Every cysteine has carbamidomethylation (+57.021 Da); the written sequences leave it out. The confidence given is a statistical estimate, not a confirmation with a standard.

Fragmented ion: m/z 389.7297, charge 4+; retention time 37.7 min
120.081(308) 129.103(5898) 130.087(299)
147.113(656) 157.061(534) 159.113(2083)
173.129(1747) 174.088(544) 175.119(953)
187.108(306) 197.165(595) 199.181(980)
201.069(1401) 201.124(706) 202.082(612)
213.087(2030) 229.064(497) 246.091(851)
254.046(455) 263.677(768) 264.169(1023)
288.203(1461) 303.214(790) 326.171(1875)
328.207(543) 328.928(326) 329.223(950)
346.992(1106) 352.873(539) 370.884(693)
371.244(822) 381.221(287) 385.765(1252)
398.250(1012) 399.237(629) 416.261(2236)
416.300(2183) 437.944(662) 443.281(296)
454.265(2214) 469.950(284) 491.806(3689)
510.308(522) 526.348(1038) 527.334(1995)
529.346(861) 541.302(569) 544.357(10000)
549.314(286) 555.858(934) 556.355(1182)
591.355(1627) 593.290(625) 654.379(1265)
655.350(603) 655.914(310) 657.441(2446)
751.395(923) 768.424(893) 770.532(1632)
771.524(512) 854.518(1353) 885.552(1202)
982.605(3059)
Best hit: MNSIKPDLIQLRK 99%
Modified residues: none
Calculated monoisotopic mass: 1554.8916 Da
Precursor error: -1.2 ppm
Bonds covered: 10 of 12
Measured neutral mass: 1554.890 Da
Ion assignments:
120.081(308)[n/a] 129.103(5898)[y1-H2O] 130.087(299)[y1-NH3]
147.113(656)[y1] 157.061(534)[n/a] 159.113(2083)[n/a]
173.129(1747)[int SI-CO] 174.088(544)[int NS-CO] 175.119(953)[n/a]
187.108(306)[n/a] 197.165(595)[n/a] 199.181(980)[n/a]
201.069(1401)[n/a] 201.124(706)[int SI] 202.082(612)[int NS]
213.087(2030)[int PD] 229.064(497)[b2-NH3] 246.091(851)[b2]
254.046(455)[n/a] 263.677(768)[n/a] 264.169(1023)[y4-NH3 2+]
288.203(1461)[n/a] 303.214(790)[y2] 326.171(1875)[int PDL]
328.207(543)[y8 3+] 328.928(326)[n/a] 329.223(950)[y5 2+]
346.992(1106)[n/a] 352.873(539)[n/a] 370.884(693)[n/a]
371.244(822)[n/a] 381.221(287)[n/a] 385.765(1252)[y6 2+]
398.250(1012)[int QLR] 399.237(629)[n/a] 416.261(2236)[n/a]
416.300(2183)[y3] 437.944(662)[n/a] 443.281(296)[y7 2+]
454.265(2214)[int IKPD] 469.950(284)[n/a] 491.806(3689)[y8 2+]
510.308(522)[n/a] 526.348(1038)[y4-H2O] 527.334(1995)[y4-NH3]
529.346(861)[n/a] 541.302(569)[n/a] 544.357(10000)[y4]
549.314(286)[n/a] 555.858(934)[y9 2+] 556.355(1182)[y9 2+ isotope]
591.355(1627)[n/a] 593.290(625)[n/a] 654.379(1265)[n/a]
655.350(603)[n/a] 655.914(310)[y11 2+] 657.441(2446)[y5]
751.395(923)[n/a] 768.424(893)[n/a] 770.532(1632)[y6]
771.524(512)[n/a] 854.518(1353)[n/a] 885.552(1202)[y7]
982.605(3059)[y8]

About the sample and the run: Species of origin: Homo sapiens. Proteolytic enzyme: trypsin. Spectra were acquired by HCD fragmentation.